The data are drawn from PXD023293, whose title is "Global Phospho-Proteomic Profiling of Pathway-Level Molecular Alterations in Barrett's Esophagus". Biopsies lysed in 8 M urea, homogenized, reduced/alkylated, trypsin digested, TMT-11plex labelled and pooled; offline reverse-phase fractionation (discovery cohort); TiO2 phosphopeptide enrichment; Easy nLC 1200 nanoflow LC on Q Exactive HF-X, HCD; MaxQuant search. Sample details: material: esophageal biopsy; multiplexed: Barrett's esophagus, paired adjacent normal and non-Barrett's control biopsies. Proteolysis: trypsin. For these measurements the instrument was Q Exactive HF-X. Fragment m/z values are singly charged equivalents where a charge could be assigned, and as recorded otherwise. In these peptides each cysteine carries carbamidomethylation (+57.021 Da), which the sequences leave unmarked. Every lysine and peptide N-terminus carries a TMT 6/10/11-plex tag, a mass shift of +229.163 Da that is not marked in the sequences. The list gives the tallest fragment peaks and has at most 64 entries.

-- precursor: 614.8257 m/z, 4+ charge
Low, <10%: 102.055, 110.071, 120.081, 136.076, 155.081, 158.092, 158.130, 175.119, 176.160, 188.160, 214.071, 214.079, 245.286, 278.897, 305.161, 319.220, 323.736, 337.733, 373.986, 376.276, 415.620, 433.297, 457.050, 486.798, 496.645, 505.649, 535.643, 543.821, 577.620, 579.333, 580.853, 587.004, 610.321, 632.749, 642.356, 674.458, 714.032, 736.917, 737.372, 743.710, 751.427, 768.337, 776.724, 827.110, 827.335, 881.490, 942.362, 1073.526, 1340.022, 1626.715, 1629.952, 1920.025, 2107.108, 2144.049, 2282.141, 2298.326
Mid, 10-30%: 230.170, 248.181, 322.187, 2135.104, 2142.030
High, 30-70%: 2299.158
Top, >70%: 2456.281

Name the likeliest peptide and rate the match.
1) SKPSNNAKDECSEFR (high)

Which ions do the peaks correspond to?
y1 +R (175.119); y2 +F (322.187); y6 (827.335); y7 +D (942.362); y14^3 (714.032); b2 +SK (674.458); b2^2 (337.733); b5^2 +PSN (486.798); b6^2 +N (543.821); b7^2 +A (579.333); b8^3 +K (505.649); b9 +D (1629.952); b10^3 +E (587.004); b13 +CSE (2135.104); y1-17 (158.092); y2-17 (305.161); a13 (2107.108); precursor-18^4 (610.321); precursor (2456.281); immonium E (102.055); immonium F (120.081); tag ion (230.170)

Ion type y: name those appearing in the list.
y1, y2, y6, y7 and y14.